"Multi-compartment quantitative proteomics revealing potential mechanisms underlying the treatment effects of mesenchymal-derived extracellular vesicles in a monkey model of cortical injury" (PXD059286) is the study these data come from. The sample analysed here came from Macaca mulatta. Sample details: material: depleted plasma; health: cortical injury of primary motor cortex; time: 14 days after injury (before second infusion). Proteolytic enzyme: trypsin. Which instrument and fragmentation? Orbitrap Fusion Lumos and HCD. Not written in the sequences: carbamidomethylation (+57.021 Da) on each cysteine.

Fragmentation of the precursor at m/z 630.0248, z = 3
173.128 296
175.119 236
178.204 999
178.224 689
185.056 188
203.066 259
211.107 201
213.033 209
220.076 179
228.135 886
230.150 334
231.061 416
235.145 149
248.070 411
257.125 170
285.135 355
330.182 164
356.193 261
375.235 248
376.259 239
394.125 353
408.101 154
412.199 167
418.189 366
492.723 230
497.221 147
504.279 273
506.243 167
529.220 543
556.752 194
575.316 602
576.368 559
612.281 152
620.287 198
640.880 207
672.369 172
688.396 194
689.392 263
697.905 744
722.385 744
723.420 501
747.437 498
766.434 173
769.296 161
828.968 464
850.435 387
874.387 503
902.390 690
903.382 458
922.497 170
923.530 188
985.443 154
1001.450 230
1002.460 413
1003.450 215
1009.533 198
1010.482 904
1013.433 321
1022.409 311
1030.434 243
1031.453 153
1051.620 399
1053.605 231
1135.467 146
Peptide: GPLLKQELSSFIDKGQK [probable]
Modifications: none; Chemical formula: C85H142N22O26; Theoretical neutral mass: 1887.0466 Da; Precursor mass error: +3.2 ppm; Precursor neutral mass: 1887.053 Da
What each peak is: 575.32 y5, 1053.61 b10, 1009.53 y9, 688.40 y6, 766.43 b7, 922.50 y8